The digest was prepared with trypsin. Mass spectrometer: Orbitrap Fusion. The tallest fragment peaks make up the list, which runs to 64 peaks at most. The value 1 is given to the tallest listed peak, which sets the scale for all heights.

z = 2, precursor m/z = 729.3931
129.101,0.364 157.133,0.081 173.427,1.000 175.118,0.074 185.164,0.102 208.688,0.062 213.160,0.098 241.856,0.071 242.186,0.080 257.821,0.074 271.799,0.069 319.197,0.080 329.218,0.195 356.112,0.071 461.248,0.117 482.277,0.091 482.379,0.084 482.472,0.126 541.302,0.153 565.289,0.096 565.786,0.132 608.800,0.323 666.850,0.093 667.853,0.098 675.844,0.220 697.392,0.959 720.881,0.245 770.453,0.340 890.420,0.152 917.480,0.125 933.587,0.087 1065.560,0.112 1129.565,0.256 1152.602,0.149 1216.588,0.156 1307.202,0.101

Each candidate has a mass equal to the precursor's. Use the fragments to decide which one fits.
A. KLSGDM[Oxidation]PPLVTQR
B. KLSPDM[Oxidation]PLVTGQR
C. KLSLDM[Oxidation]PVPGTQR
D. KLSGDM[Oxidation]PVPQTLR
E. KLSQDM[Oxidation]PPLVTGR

B

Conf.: 99%
Ion assignments: 175.12 -> y1, 461.25 -> y4, 770.45 -> y7, 917.48 -> y8, 1129.57 -> y10, 565.29 -> y10++, 1216.59 -> y11, 608.80 -> y11++, 242.19 -> b2, 329.22 -> b3, 541.30 -> b5, 1065.56 -> y10-CH4SO, 1152.60 -> y11-CH4SO, 697.39 -> prec-CH4SO++, 720.88 -> prec-NH3++, 565.79 -> y10++ isotope